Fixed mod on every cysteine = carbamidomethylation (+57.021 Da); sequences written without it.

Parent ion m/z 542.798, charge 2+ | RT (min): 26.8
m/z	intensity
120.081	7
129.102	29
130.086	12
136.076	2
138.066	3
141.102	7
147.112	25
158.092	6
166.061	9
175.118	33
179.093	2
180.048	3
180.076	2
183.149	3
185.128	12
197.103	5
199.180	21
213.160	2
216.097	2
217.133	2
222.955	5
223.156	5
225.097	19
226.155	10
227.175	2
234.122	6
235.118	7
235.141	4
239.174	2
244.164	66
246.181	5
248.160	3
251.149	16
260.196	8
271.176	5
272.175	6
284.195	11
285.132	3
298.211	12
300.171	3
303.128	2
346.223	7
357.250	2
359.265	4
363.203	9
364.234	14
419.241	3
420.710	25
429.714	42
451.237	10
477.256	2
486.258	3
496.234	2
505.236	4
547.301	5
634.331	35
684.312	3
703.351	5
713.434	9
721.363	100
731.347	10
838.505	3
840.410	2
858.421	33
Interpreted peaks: y1-NH3 = 158.09; y1 = 175.12; internal HS-CO = 197.10; a2 = 199.18; internal SQ = 216.10; b4-H2O^2+ = 217.13; internal LH-CO = 223.16; internal HS = 225.10; b2 = 227.18; internal LH = 251.15; y2-NH3 = 271.18; internal SSQ = 303.13; b3-H2O = 346.22; b3 = 364.23; y3 = 419.24; y7-H2O^2+ = 420.71; y7^2+ = 429.71; y8-H2O^2+ = 477.26; y8^2+ = 486.26; y4 = 547.30; y5 = 634.33; y6-H2O = 703.35; y6 = 721.36; y7-H2O = 840.41; y7 = 858.42
Best match: LLHSSQMLR
Estimated probability: 0.99
Molecular formula: C46H81N15O13S
Monoisotopic mass: 1083.5859 Da
Explained intensity: 55%
From protein: Bromodomain adjacent to zinc finger domain protein 2A (Baz2a, Q91YE5)
Residues: 1095-1103

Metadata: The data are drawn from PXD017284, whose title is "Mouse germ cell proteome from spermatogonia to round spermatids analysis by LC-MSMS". The sample derives from Mus musculus. The sample: material: male germ cells; fraction: fraction 5. The enzyme used for digestion was trypsin. Fragmentation: HCD; instrument: Q Exactive HF.